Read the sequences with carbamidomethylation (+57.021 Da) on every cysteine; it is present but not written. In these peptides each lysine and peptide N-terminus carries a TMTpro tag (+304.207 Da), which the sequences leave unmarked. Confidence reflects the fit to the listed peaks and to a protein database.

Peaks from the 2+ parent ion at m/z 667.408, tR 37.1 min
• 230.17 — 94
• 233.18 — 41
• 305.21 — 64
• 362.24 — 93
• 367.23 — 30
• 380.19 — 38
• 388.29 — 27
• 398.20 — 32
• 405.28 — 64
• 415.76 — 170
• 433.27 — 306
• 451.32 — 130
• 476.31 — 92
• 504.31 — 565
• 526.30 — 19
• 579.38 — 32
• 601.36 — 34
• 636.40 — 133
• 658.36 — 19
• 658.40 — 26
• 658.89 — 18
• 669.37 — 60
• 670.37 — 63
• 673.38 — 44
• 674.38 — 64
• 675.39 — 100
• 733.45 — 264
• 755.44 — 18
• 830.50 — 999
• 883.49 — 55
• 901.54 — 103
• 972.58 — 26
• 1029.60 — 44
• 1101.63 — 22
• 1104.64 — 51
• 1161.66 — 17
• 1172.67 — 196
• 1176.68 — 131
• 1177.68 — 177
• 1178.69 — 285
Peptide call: GAAPPGQK
Confidence in the match: high
Competing matches: n/a
Modifications: only the fixed ones
Formula: C47[13C]14H102N12[15N]4O16
Monoisotopic mass: 1332.8011 Da
Explained intensity: 69%
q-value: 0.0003
Observed mass: 1332.801 Da
Interpreted peaks: tag ion 305.21, b1 362.24, y4^2 367.23, internal PPGQ 380.19, a2 405.28, y5^2 415.76, b2 433.27, y1 451.32, a3 476.31, b3 504.31, y2 579.38, b4 601.36, y3 636.40, p-18^2 658.40, p-17^2 658.89, y4 733.45, b6 755.44, y5 830.50, b7 883.49, y6 901.54, y7 972.58

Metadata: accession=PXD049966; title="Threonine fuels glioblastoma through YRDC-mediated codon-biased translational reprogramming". In terms of species, the sample is from Homo sapiens. The study asks how threonine and the tRNA t6A-modifying enzyme YRDC support elevated translation in glioblastoma stem cells. Proteomes of patient-derived glioblastoma stem cells grown in control or threonine-altered medium were compared using multiplexed TMTpro labelling. Sample conditions: strain: GSC456; material: glioblastoma stem cells; health: glioblastoma; fraction: 04. Proteolytic enzyme: trypsin. Instrument: Orbitrap Fusion Lumos, HCD.